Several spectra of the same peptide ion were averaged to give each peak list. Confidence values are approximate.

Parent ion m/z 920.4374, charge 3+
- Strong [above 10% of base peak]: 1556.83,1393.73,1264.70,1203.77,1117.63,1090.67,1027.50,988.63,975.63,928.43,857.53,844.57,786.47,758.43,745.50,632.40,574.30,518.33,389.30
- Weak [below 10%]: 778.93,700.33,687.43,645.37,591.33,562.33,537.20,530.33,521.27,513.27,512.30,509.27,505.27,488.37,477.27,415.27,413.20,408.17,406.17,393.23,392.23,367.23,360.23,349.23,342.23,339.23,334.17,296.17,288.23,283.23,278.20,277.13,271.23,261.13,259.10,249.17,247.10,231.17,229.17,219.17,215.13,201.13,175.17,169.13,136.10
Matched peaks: 175.17 [y1 +R], 288.23 [y2 +L], 389.30 [y3 +T], 518.33 [y4 +E], 632.40 [y5 +N], 745.50 [y6 +L], 844.57 [y7 +V], 975.63 [y8 +M], 488.37 [y8++], 1090.67 [y9 +D], 1203.77 [y10 +L], 169.13 [b2 +AP], 367.23 [b4 +PT], 530.33 [b5 +Y], 645.37 [b6 +D], 758.43 [b7 +I], 857.53 [b8 +V], 988.63 [b9 +M], 1117.63 [b10 +E], 1264.70 [b11 +M(+15.99)], 1393.73 [b12 +E], 1556.83 [b13 +Y], 778.93 [b13++], 271.23 [y2-NH3], 512.30 [b5-H2O], 136.10 [imm Y], 513.27 [b5-H2O iso1]
Proposed peptide: APPTYDIVMEM(+15.99)EYLDMVLNETLR
Estimated probability: 90%
Other candidates: APPTYDIVM(+15.99)EMEYLDMVLNETLR 10%
Same sequence; the site is what is uncertain.
Modified residues: oxidation on M11 | Monoisotopic mass: 2758.2904 Da | Protein: Cytochrome P450 3A2 (Cyp3a2, P05183) | Residues: 344-366 | Protein's organism: Rattus norvegicus

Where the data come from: Taxon: Rattus norvegicus. MS/MS fragmentation: CID. Fragment m/z values are accurate only to about 0.5.